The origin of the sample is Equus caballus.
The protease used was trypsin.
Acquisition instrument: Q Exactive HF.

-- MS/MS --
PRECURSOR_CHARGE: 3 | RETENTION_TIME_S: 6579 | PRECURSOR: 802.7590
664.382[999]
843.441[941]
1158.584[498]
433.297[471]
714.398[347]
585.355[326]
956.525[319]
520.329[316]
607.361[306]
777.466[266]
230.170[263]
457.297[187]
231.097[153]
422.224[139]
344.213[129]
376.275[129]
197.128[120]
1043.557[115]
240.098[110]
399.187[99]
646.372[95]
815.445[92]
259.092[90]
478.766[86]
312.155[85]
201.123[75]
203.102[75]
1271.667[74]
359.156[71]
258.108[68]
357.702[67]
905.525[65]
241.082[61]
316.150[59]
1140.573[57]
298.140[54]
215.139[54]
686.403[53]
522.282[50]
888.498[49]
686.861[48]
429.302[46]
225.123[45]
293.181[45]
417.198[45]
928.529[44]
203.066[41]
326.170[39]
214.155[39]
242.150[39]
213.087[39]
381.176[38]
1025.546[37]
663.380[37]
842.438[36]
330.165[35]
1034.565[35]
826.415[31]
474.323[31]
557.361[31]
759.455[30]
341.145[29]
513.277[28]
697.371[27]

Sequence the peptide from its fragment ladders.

In neutral form, the 3+ precursor at m/z 802.7590 has a mass of 2405.255 Da.

Reading the y ions from the C-terminus, with water plus a proton (19.018) as the start:
y1 376.275: +357.257 = K(+229.16)
y2 433.297: +57.022 = G
y3 520.329: +87.032 = S
y4 607.361: +87.032 = S
y5 664.382: +57.021 = G
y6 777.466: +113.084 = L/I
y7 905.525: +128.059 = Q
y8 1034.565: +129.040 = E
Step from the last y ion to MH+: 1371.70 = unidentified residues

b ions: N-terminus first, starting mass one proton (1.007):
b1 344.213: +343.206 = N with the terminal +229.16
b2 457.297: +113.084 = L/I
b3 585.355: +128.058 = Q
b4 714.398: +129.043 = E
b5 843.441: +129.043 = E
b6 956.525: +113.084 = L/I
b7 1043.557: +87.032 = S
b8 1158.584: +115.027 = D
b9 1271.667: +113.083 = L/I

Across the two ladders, b 1271.667 to the complement of y 1034.565: 101.04 = T

With a calculated mass of 2405.269 Da, (+229.16)-NLQEEISDLTEQLGSSGK(+229.16) is the matched peptide. Note that the steps do not separate L from I.

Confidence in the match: high
What each peak is: 197.128 is int(LT-H2O), 201.123 is int(IS), 203.066 is int(SD), 203.102 is int(TE-CO), 213.087 is int(TE-H2O), 214.155 is int(LQ-CO), 215.139 is int(LT), 230.170 is whole tag, 231.097 is int(TE), 240.098 is int(QE-H2O), 241.082 is int(EE-H2O), 242.150 is int(LQ), 258.108 is int(QE), 259.092 is int(EE), 298.140 is int(ISD-H2O), 312.155 is int(EIS-H2O), 316.150 is int(ISD), 330.165 is int(EIS), 341.145 is int(TEQ-H2O), 344.213 is b1, 359.156 is int(TEQ), 376.275 is y1, 417.198 is int(SDLT), 429.302 is a2, 433.297 is y2, 457.297 is b2, 520.329 is y3, 557.361 is a3, 585.355 is b3, 607.361 is y4, 646.372 is y5-H2O, 664.382 is y5, 686.403 is a4, 697.371 is b4-NH3, 714.398 is b4, 759.455 is y6-H2O, 777.466 is y6, 815.445 is a5, 826.415 is b5-NH3, 843.441 is b5, 888.498 is y7-NH3, 905.525 is y7, 928.529 is a6, 956.525 is b6, 1025.546 is b7-H2O, 1034.565 is y8, 1043.557 is b7, 1140.573 is b8-H2O, 1158.584 is b8, 1271.667 is b9